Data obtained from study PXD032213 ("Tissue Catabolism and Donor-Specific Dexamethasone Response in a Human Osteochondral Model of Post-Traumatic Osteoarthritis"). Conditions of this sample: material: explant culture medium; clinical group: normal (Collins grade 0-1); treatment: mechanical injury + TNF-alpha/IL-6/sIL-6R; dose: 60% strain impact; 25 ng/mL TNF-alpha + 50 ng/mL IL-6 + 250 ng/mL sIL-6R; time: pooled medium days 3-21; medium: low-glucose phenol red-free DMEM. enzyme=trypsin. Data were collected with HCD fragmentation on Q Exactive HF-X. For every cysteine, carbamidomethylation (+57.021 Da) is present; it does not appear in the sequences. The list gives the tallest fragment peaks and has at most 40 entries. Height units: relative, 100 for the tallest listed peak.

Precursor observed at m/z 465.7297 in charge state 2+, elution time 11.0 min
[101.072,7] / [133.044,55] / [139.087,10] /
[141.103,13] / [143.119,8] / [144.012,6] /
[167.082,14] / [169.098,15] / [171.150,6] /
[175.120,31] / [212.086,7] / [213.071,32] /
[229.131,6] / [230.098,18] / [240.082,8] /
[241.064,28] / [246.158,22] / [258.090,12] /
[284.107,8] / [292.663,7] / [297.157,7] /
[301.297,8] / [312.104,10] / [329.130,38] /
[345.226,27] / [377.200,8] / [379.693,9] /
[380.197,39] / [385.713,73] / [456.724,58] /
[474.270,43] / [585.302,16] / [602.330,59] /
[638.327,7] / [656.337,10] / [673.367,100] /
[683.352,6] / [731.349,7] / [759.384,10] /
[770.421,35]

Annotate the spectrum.
673.367 y6, 385.713 y7²⁺, 602.330 y5, 456.724 precursor-H2O²⁺, 133.044 a1, 474.270 y4, 329.130 b3, 770.421 y7, 175.120 y1, 345.226 y3, 246.158 y2, 230.098 a2, 585.302 y5-NH3, 169.098 internal PA, 141.103 internal PA-CO, 258.090 b2, 656.337 y6-NH3, 240.082 b2-H2O, 377.200 y7-NH3²⁺, 292.663 y5-H2O²⁺, 101.072 immonium Q, 297.157 internal PAQ, 229.131 y2-NH3

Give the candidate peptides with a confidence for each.
CPAQEVAR
Match probability: 0.99

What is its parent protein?
Interleukin-6 receptor subunit alpha (IL6R, P08887), residues 25 to 32.

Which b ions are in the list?
b2 and b3.

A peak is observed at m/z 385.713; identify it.
The annotation at m/z 385.713 is y7²⁺, which stands for the last 7 residues (PAQEVAR), charge 2+.